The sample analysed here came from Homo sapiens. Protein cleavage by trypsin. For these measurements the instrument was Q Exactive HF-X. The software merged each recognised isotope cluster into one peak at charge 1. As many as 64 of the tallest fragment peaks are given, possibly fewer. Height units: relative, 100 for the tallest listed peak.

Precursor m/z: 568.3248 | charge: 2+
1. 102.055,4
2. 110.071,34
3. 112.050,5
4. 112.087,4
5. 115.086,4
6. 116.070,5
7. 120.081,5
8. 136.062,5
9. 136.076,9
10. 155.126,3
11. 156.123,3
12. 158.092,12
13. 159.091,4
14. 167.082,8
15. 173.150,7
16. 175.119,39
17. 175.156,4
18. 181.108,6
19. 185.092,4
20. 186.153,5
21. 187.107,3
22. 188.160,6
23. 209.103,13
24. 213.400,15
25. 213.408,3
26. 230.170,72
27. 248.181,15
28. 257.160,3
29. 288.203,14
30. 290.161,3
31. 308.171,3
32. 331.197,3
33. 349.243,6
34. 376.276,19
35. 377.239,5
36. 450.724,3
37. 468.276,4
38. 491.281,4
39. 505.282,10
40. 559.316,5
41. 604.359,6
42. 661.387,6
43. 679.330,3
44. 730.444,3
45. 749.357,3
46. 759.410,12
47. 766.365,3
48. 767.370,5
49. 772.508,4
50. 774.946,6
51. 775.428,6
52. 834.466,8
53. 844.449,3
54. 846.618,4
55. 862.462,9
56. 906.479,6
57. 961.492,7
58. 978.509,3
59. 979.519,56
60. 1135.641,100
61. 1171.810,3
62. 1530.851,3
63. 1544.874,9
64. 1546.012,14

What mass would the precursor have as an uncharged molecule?
1134.635 Da, found by subtracting 1.00728 from the m/z and multiplying the difference by 2.

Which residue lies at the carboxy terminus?
Arginine, i.e. R.

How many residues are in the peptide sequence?
10 residues long.

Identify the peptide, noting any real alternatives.
#1 [TMT6plex]-FGGLGGGSVR: 99%

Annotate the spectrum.
immonium R-NH3 112.087, immonium F 120.081, y1-NH3 158.092, y1 175.119, intact tag 230.170, y2-NH3 257.160, a1 349.243, b1 377.239, b3 491.281, prec-H2O++ 559.316, b4 604.359, b5 661.387, y9 759.410, b7 775.428, a8 834.466, b8-H2O 844.449, b8 862.462, prec 1135.641

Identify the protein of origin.
Keratin, type I cytoskeletal 19 (KRT19, P08727), residues 15 to 24.

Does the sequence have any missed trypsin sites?
Zero.

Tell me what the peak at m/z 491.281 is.
m/z 491.281: b3, the first 3 residues (FGG), charge 1+.

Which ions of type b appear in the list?
b1, b3, b4, b5, b7 and b8.